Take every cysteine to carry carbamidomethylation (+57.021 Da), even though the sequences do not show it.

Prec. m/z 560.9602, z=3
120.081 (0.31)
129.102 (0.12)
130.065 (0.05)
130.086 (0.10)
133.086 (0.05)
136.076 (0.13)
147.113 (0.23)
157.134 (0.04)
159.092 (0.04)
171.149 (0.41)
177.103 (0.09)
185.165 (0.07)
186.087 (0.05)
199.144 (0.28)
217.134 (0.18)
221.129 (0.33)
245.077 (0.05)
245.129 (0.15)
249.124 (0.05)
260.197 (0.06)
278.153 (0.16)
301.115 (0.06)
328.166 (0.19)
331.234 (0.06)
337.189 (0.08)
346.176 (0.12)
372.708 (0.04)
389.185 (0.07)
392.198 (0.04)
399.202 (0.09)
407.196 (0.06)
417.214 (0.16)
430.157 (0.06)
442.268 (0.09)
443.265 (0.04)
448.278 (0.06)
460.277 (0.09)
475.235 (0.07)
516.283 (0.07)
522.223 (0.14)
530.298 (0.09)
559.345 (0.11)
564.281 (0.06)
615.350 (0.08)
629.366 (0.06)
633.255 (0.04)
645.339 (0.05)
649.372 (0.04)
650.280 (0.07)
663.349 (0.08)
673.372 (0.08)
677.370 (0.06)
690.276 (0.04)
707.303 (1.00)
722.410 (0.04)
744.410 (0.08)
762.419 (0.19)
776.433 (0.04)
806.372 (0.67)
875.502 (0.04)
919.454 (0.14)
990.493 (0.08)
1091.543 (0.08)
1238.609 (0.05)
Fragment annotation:
147.113  y1 +K
278.153  y2 +M
407.196  y3 +E
522.223  y4 +D
650.280  y5 +Q
707.303  y6 +G
806.372  y7 +V
919.454  y8 +I
990.493  y9 +A
1091.543  y10 +T
1238.609  y11 +F
199.144  b2 +VV
443.265  b4 +FP
762.419  b7 +FTA
875.502  b8 +I
129.102  y1-H2O
130.086  y1-NH3
389.185  y3-H2O
633.255  y5-NH3
690.276  y6-NH3
673.372  b6-H2O
744.410  b7-H2O
171.149  a2
186.087  GQ internal
217.134  FP-CO internal
221.129  FT-CO internal
245.077  DE internal
245.129  FP internal
249.124  FT internal
301.115  GQD internal
328.166  PFT-H2O internal
346.176  PFT internal
392.198  FPF internal
417.214  PFTA internal
430.157  GQDE internal
530.298  PFTAI internal
629.366  PFTAIV internal
120.081  immonium F
Candidates, best first:
1. VVFPFTAIVGQDEMK [99%]
Molecular formula: C78H121N17O22S | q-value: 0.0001 | Protein: Magnesium-chelatase subunit ChlI (chlI, P51634) | Protein positions: 14-28 | Neutral mass: 1679.859 Da

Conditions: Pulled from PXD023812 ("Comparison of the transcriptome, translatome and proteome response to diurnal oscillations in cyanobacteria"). The sample was sourced from Synechocystis sp. PCC 6803 substr. GT-I. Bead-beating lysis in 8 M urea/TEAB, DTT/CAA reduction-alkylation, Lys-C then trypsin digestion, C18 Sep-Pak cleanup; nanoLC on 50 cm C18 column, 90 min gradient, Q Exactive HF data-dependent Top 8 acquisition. Conditions of this sample: strain: PCC 6803 substrain GT-I; material: cells; medium: BG-11; setting: turbidostat photobioreactor, artificial day-night light regime, 7% CO2. Enzymatic digestion was performed using trypsin. Acquisition: HCD on Q Exactive HF.